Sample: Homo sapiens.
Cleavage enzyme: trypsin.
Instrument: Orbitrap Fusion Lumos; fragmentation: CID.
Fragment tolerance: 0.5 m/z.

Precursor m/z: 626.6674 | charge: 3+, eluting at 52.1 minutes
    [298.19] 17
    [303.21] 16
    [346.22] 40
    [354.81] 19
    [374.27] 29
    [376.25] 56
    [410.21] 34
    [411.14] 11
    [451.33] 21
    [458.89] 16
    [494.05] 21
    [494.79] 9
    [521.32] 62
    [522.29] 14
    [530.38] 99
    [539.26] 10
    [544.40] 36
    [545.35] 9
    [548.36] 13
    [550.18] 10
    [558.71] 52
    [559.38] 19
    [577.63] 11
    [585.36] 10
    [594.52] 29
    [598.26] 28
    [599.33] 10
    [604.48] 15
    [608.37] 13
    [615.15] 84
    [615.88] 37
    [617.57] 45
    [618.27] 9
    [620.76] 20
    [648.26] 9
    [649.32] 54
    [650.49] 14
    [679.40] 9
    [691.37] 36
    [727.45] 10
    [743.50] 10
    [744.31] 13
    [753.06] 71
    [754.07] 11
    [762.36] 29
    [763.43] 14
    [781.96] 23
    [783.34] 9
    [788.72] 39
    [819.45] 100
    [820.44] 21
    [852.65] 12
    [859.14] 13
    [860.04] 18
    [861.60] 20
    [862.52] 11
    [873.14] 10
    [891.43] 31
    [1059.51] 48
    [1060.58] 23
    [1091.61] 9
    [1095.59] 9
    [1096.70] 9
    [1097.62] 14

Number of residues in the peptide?
14 amino acid residues.

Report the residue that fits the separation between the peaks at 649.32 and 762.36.
The distance between the peaks is 113.04, which fits the residue mass of leucine or isoleucine (L/I), 113.08.

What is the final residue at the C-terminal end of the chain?
Arginine (R)

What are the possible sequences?
#1 [+304.2071]-APAM[+15.9949]QPAEIQFAQR - almost certain

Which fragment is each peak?
303.21 y2, 374.27 y3, 521.32 y4, 649.32 y5, 762.36 y6, 891.43 y7, 1059.51 y9, 530.38 y9^2, 594.52 y10^2, 376.25 b1, 544.40 b3, 691.37 b4, 819.45 b5, 558.71 b8^2, 615.15 b9^2, 679.40 b10^2, 753.06 b11^2, 788.72 b12^2, 852.65 b13^2, 620.76 p-18^3, 522.29 y4 13C, 545.35 b3 13C, 650.49 y5 13C, 763.43 y6 13C, 820.44 b5 13C, 1060.58 y9 13C

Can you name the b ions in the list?
b1, b3, b4, b5, b8, b9, b10, b11, b12 and b13.

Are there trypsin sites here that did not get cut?
Missed sites: 0.

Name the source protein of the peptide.
Ribosomal RNA processing protein 1 homolog B (RRP1B, Q14684), residues 2 to 15.

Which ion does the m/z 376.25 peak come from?
m/z 376.25 is assigned as b1, that is, the first residue (A), charge 1+.